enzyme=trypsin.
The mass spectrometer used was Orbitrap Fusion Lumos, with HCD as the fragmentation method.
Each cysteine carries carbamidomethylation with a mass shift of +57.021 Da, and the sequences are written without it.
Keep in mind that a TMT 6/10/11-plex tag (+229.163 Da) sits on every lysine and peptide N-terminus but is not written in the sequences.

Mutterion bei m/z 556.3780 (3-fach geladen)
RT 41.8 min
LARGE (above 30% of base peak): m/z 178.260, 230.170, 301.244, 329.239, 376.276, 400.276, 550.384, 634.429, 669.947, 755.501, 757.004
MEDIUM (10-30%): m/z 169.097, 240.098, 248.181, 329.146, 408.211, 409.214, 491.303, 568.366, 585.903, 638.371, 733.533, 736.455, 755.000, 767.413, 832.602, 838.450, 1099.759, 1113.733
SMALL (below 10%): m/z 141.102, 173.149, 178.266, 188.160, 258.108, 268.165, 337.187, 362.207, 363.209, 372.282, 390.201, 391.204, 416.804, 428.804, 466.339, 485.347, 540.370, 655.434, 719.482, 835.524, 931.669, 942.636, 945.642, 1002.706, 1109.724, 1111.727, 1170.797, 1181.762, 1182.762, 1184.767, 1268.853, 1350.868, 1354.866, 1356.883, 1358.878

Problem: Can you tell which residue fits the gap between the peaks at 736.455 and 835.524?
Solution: They sit 99.069 apart, and that matches valine (V) (residue mass 99.068).

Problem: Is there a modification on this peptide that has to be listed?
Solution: Negative.

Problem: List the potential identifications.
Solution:
1) VAPAPAVVKK, probability 99%

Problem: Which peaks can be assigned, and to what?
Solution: 230.17 cleaved tag | 550.38 y6^2+ | 400.28 b2 | 329.24 b1 | 634.43 y8^2+ | 669.95 y9^2+ | 376.28 y1 | 301.24 a1 | 568.37 b4 | 1099.76 y6 | 832.60 y3 | 733.53 y2 | 169.10 internal-AP | 736.46 b6 | 585.90 y7^2+ | 466.34 y4^2+ | 416.80 y3^2+ | 372.28 a2 | 931.67 y4 | 835.52 b7 | 540.37 a4 | 141.10 internal-AP-28 | 1170.80 y7 | 268.17 internal-PAV | 337.19 internal-APAP | 1002.71 y5

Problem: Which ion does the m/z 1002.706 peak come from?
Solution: m/z 1002.706 represents y5, namely the last 5 residues (AVVKK), charge 1+.

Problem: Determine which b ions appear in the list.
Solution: b1, b2, b4, b6 and b7.

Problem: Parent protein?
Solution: 60S ribosomal protein L7a (LOC100763152, A0A9J7H4G4), residues 61 to 70; the same sequence is also encoded elsewhere (other genes: 8).

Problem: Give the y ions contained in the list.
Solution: y1, y2, y3, y4, y5, y6, y7, y8 and y9.